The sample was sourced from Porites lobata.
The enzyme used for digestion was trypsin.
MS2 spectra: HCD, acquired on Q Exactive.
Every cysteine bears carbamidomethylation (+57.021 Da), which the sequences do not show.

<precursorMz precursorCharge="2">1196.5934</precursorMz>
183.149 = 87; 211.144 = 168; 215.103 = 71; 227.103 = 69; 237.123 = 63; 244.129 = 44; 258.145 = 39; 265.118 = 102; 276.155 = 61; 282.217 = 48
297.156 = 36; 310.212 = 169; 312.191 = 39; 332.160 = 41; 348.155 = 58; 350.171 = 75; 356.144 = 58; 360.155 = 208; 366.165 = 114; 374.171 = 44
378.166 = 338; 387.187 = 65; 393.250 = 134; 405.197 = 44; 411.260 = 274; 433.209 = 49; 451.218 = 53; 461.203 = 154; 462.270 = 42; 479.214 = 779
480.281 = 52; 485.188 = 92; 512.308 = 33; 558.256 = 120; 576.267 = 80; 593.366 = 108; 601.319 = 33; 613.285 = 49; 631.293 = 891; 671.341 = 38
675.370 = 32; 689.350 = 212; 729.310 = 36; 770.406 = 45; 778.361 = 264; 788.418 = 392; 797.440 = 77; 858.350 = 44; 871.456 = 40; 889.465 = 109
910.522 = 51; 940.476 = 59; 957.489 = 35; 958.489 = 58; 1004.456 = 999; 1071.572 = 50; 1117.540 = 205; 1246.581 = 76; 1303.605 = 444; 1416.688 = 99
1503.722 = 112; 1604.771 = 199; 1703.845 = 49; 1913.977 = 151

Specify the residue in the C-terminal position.
Lysine, i.e. K.

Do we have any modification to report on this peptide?
Yes. Mods: acetylation on the N-terminus.

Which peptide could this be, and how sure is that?
[+42.0106]-ATYTPLVTSLGELPEFPEEEK
Confidence in the match: confident, 99%
Alternatives: none close

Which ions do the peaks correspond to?
internal PL-CO 183.149; internal PL 211.144; b2 215.103; internal PE 227.103; internal TY-CO 237.123; y2-H2O 258.145; internal TY 265.118; y2 276.155; internal PLV 310.212; internal TPL 312.191; internal TYT-H2O 348.155; a3 350.171; internal PEE 356.144; b3-H2O 360.155; internal TYT 366.165; internal PEF 374.171; b3 378.166; y3-H2O 387.187; y3 405.197; internal TPLV 411.260; a4 451.218; b4-H2O 461.203; b4 479.214; internal PEEE 485.188; b5-H2O 558.256; b5 576.267; y5-H2O 613.285; y5 631.293; b6-H2O 671.341; b6 689.350; internal PEFPEE 729.310; b7-H2O 770.406; y6 778.361; b7 788.418; b8-H2O 871.456; b8 889.465; y17 2+ 957.489; b9-H2O 958.489; y8 1004.456; b10-H2O 1071.572; y9 1117.540; y10 1246.581; y11 1303.605; y12 1416.688; y13 1503.722; y14 1604.771; y15 1703.845; y17 1913.977

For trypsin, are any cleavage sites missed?
No, none.

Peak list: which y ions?
y2, y3, y5, y6, y8, y9, y10, y11, y12, y13, y14, y15 and y17.

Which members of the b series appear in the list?
b2, b3, b4, b5, b6, b7 and b8.

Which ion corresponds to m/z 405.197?
m/z 405.197: y3, the last 3 residues (EEK), charge 1+.